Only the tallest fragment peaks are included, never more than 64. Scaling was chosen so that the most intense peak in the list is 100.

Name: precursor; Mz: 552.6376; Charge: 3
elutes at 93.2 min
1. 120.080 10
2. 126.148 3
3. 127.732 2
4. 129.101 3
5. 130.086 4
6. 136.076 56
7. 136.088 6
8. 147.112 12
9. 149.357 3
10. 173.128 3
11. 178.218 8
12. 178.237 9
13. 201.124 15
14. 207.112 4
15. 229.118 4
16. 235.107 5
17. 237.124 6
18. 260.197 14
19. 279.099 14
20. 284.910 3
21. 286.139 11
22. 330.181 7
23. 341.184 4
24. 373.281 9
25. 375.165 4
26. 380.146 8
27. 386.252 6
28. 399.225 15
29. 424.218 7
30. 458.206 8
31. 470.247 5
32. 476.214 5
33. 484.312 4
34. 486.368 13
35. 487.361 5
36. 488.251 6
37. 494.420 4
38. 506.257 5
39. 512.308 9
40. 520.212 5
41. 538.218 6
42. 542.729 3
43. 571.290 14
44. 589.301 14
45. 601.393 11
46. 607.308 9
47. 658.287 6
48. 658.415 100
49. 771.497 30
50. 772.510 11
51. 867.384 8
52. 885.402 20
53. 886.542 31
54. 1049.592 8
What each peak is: 120.080 is immonium F; 129.101 is y1-H2O; 130.086 is y1-NH3; 136.076 is immonium Y; 147.112 is y1; 173.128 is SI-CO internal; 201.124 is SI internal; 207.112 is a2; 229.118 is DL internal; 235.107 is b2; 260.197 is y2; 279.099 is YD internal; 286.139 is DLG internal; 330.181 is b3-H2O; 373.281 is y3; 380.146 is TYD internal; 386.252 is y7^2; 399.225 is LGDI internal; 486.368 is y4; 488.251 is b5-H2O; 506.257 is b5; 589.301 is b6-H2O; 601.393 is y5; 607.308 is b6; 658.415 is y6; 771.497 is y7; 867.384 is b8-H2O; 885.402 is b8; 1049.592 is y9
Best hit: FSISATYDLGDILLK
Match confidence: 99%
Mods: none | Formula: C77H122N16O24 | Theoretical neutral mass: 1654.8818 Da | Cleavages seen: 10 of 14 | Neutral mass: 1654.891 Da | Order not fixed by the main ion series: F1-S2, I3-A5, Y7-D8

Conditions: The digest was prepared with trypsin. Peptides were fragmented with HCD and the spectra were recorded on Orbitrap Fusion Lumos.